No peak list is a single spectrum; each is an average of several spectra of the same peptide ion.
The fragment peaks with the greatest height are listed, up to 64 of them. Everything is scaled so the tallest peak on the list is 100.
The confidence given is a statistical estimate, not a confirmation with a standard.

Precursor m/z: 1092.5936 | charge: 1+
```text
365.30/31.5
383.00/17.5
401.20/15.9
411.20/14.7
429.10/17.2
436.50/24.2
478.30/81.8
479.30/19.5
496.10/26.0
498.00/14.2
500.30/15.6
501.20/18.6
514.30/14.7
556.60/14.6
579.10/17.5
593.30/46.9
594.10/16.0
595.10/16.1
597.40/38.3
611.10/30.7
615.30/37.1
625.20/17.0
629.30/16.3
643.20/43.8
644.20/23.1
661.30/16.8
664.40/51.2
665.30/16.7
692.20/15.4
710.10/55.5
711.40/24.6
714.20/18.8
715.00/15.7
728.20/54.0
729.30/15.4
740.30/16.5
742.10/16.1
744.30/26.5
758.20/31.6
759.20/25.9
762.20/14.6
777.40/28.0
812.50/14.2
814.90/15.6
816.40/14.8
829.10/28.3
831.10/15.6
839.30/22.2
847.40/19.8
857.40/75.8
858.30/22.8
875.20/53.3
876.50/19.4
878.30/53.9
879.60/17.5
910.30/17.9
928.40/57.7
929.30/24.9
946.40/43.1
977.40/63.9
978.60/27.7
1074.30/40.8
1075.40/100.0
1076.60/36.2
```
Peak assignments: 365.30 = y3 +FAK, 478.30 = y4 +L, 593.30 = y5 +D, 664.40 = y6 +A, 777.40 = y7 +I, 878.30 = y8 +T, 977.40 = y9 +V, 429.10 = b4, 500.30 = b5 +A, 615.30 = b6 +D, 728.20 = b7 +L, 946.40 = b9 +FA, 597.40 = b6-18, 857.40 = b8-18, 928.40 = b9-18, 847.40 = a8, 479.30 = y4 iso1, 665.30 = y6 iso1, 729.30 = b7 iso1, 858.30 = b8-18 iso1, 929.30 = b9-18 iso1, 978.60 = y9 iso1
Best match: DVTIADLFAK
Confidence: 99%
Other contenders: n/a
PTMs: none; Chemical formula: C50H81N11O16; Monoisotopic mass: 1091.5863 Da; Protein: Glucose-6-phosphate isomerase (pgi, P0A6T1); Protein positions: 24-33; Species: Escherichia coli; Order taken from the database: F8-A9

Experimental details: The sample comes from Escherichia coli. Precursor fragmentation: CID. The fragment scans are low resolution (about ±0.5 m/z).